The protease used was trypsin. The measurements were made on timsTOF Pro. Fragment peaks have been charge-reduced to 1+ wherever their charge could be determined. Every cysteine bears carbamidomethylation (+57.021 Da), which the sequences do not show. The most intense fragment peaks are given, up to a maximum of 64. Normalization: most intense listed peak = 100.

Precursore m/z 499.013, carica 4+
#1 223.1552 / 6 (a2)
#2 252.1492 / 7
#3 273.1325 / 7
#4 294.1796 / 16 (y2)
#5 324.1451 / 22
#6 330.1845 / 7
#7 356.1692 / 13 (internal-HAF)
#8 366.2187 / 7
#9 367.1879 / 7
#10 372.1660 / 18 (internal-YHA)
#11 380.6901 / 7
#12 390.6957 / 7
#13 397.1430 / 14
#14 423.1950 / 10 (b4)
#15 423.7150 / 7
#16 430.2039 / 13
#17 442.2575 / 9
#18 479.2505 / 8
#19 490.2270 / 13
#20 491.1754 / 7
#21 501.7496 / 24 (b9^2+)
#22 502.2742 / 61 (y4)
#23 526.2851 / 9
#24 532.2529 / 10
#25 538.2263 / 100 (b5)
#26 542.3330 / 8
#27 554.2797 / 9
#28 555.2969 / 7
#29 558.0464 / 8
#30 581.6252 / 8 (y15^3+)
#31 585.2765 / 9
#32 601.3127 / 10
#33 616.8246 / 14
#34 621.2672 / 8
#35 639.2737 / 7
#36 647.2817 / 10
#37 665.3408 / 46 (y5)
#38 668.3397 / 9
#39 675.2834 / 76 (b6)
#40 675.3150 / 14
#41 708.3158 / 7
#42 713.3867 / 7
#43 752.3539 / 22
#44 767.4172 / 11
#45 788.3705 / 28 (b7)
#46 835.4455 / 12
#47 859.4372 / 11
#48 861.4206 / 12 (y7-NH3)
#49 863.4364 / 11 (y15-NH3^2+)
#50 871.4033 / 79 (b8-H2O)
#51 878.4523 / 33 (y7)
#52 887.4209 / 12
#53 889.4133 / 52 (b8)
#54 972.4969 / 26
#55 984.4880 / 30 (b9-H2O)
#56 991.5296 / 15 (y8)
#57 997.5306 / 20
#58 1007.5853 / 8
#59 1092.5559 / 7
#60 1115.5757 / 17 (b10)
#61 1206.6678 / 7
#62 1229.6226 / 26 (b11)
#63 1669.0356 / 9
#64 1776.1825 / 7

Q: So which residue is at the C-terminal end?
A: Residue: lysine (K).

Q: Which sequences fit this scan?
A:
1. HIDGDHLTLLNVYHAFK [0.99]